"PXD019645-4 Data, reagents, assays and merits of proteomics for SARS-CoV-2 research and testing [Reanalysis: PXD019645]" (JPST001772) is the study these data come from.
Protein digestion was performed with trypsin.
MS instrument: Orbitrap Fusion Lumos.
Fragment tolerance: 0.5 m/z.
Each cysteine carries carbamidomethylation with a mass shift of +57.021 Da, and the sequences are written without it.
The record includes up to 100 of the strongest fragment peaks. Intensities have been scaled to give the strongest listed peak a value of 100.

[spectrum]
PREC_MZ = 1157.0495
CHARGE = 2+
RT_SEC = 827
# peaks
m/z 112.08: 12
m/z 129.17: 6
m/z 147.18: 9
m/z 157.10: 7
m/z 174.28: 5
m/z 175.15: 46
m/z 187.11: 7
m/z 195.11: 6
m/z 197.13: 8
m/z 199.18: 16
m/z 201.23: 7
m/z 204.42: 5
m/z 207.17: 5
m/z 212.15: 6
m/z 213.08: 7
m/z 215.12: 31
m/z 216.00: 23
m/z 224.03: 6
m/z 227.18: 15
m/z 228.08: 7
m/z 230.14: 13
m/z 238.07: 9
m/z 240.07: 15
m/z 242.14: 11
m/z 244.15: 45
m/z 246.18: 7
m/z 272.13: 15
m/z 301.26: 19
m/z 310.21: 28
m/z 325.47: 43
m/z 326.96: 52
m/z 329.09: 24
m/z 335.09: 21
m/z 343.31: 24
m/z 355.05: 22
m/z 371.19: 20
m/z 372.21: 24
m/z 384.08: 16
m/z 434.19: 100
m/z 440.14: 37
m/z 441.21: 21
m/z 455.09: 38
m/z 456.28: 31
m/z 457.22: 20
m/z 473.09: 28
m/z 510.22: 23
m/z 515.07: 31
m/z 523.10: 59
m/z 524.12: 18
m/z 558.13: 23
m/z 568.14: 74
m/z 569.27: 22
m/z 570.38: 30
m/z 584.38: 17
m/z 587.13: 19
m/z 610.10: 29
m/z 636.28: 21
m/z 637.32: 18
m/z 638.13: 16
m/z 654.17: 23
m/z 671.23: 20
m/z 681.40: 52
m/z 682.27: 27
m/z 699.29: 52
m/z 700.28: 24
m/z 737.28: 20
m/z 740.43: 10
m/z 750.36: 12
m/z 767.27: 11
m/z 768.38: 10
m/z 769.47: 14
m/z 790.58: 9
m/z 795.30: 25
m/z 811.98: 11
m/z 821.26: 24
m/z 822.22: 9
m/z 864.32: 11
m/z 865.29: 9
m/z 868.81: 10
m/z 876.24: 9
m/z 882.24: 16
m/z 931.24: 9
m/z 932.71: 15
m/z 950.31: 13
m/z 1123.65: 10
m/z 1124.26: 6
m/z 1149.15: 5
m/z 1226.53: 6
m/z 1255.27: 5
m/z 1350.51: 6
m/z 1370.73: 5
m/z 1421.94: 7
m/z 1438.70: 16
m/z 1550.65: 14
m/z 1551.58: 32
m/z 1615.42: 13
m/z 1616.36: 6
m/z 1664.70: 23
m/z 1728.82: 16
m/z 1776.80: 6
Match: AGDQTLLISQVATSTM(+15.99)MDVCR (confidence 65%) / AGDQTLLISQVATSTMM(+15.99)DVCR (confidence 35%)
Measured neutral mass: 2312.084 Da
Ion assignments, taking the likeliest candidate:
434.19	y3
568.14	b6-H2O
681.40	b7-H2O
699.29	b7
175.15	y1
244.15	b3
455.09	b5-H2O
473.09	b5
795.30	b8-NH3
372.21	b4
700.28	b7 13C
355.05	b4-NH3
335.09	y2
671.23	a7
864.32	y15++
157.10	y1-H2O
129.17	b2